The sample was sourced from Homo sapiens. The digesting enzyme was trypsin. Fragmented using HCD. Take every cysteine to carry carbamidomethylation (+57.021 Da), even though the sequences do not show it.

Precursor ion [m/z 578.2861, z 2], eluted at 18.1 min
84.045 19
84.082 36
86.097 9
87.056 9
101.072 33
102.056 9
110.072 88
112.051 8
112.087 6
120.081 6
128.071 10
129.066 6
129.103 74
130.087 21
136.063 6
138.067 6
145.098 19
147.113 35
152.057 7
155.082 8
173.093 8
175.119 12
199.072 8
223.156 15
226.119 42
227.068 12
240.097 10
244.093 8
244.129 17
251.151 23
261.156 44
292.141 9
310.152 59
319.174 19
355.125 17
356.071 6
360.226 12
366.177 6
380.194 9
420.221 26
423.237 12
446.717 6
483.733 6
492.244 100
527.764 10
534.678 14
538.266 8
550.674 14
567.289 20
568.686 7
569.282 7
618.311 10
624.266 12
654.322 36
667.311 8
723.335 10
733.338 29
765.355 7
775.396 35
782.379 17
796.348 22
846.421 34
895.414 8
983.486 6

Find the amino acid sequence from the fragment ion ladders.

Precursor neutral mass is 1154.558 Da (m/z 578.2861, charge state 2+).

y ladder from the C-terminus, baseline water + proton = 19.018:
y1 147.113: +128.095 = K
y2 261.156: +114.043 = N
y3 360.226: +99.070 = V
y5 618.311: +258.085 = a gap consistent with E + E
y6 733.338: +115.027 = D
y7 846.421: +113.083 = L/I
y8 983.486: +137.065 = H
Mass difference, last y ion to MH+: 172.08 = maybe A + T; order not shown

Start at 1.007 (a proton) and follow the b series from the N-terminus:
b2 173.093: +172.086 = maybe A + T; order not shown
b3 310.152: +137.059 = H
b4 423.237: +113.085 = L/I
b5 538.266: +115.029 = D
b6 667.311: +129.045 = E
b7 796.348: +129.037 = E
b8 895.414: +99.066 = V
Spacing between the final b ion and MH+ minus water: 242.14 = maybe E + L/I, or K + N; order not shown

So far the sequence reads <gap 172.086>HLDEEVNK, with masses in place of the unread parts. Leu and Ile weigh the same, so both are written L.

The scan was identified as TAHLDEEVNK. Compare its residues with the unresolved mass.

TA accounts for the 172.086 gap (calc. 172.085).
Peptide mass: 1154.557 Da (calculated).

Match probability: 99%
Annotated peaks:
imm E-H2O 84.045
imm K-NH3 84.082
imm L/I 86.097
imm N 87.056
imm E 102.056
imm H 110.072
y1-H2O 129.103
y1-NH3 130.087
a2 145.098
y1 147.113
b2-H2O 155.082
b2 173.093
internal-HL-CO 223.156
y2-NH3 244.129
internal-HL 251.151
y2 261.156
b3-H2O 292.141
b3 310.152
y3 360.226
internal-HLD 366.177
b4 423.237
y8-NH3^2 483.733
y8^2 492.244
y9^2 527.764
b5 538.266
prec-H2O^2 569.282
y5 618.311
b6 667.311
y6 733.338
b7 796.348
y7 846.421
b8 895.414
y8 983.486
Likely also present: EDQQSFTGSR (2+), giving y1 175.119, y3 319.174, y4 420.221, y5 567.289, y6 654.322, y7 782.379